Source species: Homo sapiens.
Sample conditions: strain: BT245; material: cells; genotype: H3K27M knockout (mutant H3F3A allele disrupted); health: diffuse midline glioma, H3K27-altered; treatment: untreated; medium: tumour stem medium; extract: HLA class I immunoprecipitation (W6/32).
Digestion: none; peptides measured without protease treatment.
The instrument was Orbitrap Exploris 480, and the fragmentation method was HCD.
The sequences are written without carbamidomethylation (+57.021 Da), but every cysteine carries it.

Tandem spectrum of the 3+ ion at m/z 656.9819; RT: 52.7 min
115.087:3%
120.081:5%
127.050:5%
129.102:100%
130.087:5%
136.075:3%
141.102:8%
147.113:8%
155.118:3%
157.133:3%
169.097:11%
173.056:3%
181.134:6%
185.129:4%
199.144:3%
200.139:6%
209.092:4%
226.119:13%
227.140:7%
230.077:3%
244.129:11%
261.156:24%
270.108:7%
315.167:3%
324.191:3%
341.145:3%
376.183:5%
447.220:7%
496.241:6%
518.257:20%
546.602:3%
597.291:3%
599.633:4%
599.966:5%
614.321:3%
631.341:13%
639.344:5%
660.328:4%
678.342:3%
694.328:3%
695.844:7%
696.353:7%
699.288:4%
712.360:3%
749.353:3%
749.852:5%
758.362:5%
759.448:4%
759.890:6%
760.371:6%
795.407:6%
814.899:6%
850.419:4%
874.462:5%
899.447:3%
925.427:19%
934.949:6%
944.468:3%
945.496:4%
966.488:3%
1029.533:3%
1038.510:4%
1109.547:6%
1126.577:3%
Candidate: GDPALQDAGDSSRKEYFI (fairly confident, 90%)
PTMs: none; Theoretical neutral mass: 1967.9225 Da; Bonds covered: 6 of 17; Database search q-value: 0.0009; Order taken from the database: G1-D2, D7-D10, S11-I18
Annotation: 270.108 -> b3; 814.899 -> y14^2; 599.966 -> y16^3+i; 120.081 -> F immonium; 758.362 -> y13^2; 749.852 -> y13-NH3^2; 850.419 -> y15^2; 599.633 -> y16^3; 694.328 -> y12^2; 341.145 -> b4; 136.075 -> Y immonium; 173.056 -> b2; 749.353 -> y13-H2O^2; 1029.533 -> y8